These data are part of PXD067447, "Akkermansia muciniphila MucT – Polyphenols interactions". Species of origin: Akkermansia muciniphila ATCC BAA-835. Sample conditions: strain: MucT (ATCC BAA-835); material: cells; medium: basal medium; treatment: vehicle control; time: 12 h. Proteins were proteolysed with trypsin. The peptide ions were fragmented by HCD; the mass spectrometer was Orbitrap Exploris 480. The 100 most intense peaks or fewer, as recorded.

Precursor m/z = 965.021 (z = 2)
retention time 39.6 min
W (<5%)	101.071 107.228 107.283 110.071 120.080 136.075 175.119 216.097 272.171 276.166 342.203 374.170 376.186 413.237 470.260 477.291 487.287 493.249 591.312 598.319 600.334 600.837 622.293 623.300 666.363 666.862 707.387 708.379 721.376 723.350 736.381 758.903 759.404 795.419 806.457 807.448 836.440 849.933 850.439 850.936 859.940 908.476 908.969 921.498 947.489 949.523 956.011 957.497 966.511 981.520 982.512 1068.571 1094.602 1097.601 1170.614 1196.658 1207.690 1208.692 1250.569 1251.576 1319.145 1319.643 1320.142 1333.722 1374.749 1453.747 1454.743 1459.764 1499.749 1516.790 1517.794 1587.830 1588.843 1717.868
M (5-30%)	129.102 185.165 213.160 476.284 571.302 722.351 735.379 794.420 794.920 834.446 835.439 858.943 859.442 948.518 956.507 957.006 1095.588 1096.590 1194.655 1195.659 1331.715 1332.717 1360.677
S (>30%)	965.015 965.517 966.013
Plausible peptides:
#1 LVEAGQHVFLLMDSITR (99%)
Modified residues: none
Chemical formula: C86H141N23O25S
Matched intensity: 88%
Backbone bonds with an ion: 15 of 16
Protein match: Transcription termination factor Rho (rho, B2UQ10)
Identified fragments:
| m/z | ion |
|---|---|
| 965.517 | p++ 13C |
| 965.015 | p++ |
| 966.013 | p++ 13C2 |
| 1095.588 | y9+ |
| 1096.590 | y9+ 13C |
| 1194.655 | y10+ |
| 835.439 | y7+ |
| 476.284 | y4+ |
| 1331.715 | y11+ |
| 735.379 | b7+ |
| 859.442 | y15++ 13C |
| 1332.717 | y11+ 13C |
| 834.446 | b8+ |
| 1195.659 | y10+ 13C |
| 794.920 | y14++ 13C |
| 948.518 | y8+ |
| 956.507 | p-NH3++ |
| 858.943 | y15++ |
| 722.351 | y6+ |
| 957.006 | p-NH3++ 13C |
| 794.420 | y14++ |
| 185.165 | a2+ |
| 213.160 | b2+ |
| 175.119 | y1+ |
| 981.520 | b9+ |
| 836.440 | y7+ 13C |
| 666.363 | y11++ |
| 949.523 | y8+ 13C |
| 707.387 | a7+ |
| 110.071 | immonium H |
| 666.862 | y11++ 13C |
| 956.011 | p-H2O++ |
| 1517.794 | y13+ 13C |
| 736.381 | b7+ 13C |
| 591.312 | y5+ |
| 850.439 | y15-H2O++ 13C |
| 120.080 | immonium F |
| 908.969 | y16++ 13C |
| 342.203 | b3+ |
| 759.404 | y13++ 13C |
| 1094.602 | b10+ |
| 1516.790 | y13+ |
| 1097.601 | y9+ 13C2 |
| 806.457 | a8+ |
| 598.319 | b6+ |
| 758.903 | y13++ |
| 966.511 | p++ 13C3 |
| 1333.722 | y11+ 13C2 |
| 859.940 | y15++ 13C2 |
| 1207.690 | b11+ |
| 795.419 | y14++ 13C2 |
| 723.350 | y6+ 13C |
| 413.237 | b4+ |
| 477.291 | y4+ 13C |
| 849.933 | y15-H2O++ |
| 1454.743 | b13+ 13C |
| 1208.692 | b11+ 13C |
| 908.476 | y16++ |
| 850.936 | y15-H2O++ 13C2 |
| 1196.658 | y10+ 13C2 |
| 1453.747 | b13+ |
| 1459.764 | y12+ |
| 1587.830 | y14+ |
| 276.166 | y2+ |
| 101.071 | immonium Q |
| 1588.843 | y14+ 13C |
| 470.260 | b5+ |